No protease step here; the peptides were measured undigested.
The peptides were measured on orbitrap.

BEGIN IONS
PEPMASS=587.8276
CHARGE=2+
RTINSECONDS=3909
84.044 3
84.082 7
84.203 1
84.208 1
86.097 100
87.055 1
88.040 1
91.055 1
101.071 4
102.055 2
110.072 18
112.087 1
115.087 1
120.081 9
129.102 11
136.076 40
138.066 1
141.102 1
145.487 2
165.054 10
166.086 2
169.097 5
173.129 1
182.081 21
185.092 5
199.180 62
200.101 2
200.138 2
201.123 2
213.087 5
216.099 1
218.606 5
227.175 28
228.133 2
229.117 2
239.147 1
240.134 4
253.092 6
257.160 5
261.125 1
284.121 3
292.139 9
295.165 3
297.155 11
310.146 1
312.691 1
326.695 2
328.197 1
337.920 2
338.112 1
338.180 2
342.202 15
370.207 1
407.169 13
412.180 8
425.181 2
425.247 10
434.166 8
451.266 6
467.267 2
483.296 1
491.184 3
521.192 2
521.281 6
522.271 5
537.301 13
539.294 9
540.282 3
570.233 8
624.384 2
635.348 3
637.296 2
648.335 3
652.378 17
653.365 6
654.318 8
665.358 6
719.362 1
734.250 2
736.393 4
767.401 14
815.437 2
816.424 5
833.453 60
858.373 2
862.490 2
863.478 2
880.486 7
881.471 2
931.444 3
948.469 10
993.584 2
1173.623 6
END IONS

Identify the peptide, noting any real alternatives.
LLDPAQKNLY (confidence 0.99)

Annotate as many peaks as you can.
86.097 immonium L/I | 199.180 a2 | 833.453 y7 | 136.076 immonium Y | 227.175 b2 | 182.081 y1 | 652.378 internal-PAQKNL | 342.202 b3 | 537.301 y4 | 297.155 internal-PAQ | 948.469 y8 | 425.247 internal-PAQK | 539.294 internal-PAQKN | 412.180 internal-DPAQ | 84.082 immonium K-NH3 | 880.486 b8 | 665.358 y5 | 816.424 y7-NH3 | 522.271 y9-H2O++ | 257.160 internal-QK | 185.092 internal-DP-CO | 213.087 internal-DP | 169.097 internal-PA | 736.393 y6 | 101.071 immonium Q | 284.121 internal-DPA | 84.044 immonium Q-NH3 | 648.335 y5-NH3 | 295.165 y2 | 931.444 y8-NH3 | 229.117 internal-LD | 228.133 internal-NL | 201.123 internal-LD-CO | 862.490 b8-H2O | 200.138 internal-NL-CO | 993.584 b9 | 200.101 internal-AQ | 141.102 internal-PA-CO | 328.197 internal-AQK | 719.362 y6-NH3 | 87.055 immonium N | 88.040 immonium D

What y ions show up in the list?
y1, y2, y4, y5, y6, y7 and y8.

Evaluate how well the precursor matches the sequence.
Expected m/z 587.8270; deviation +1.1 ppm.

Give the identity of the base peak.
m/z 86.097 corresponds to immonium L/I, i.e. the immonium ion of leucine or isoleucine.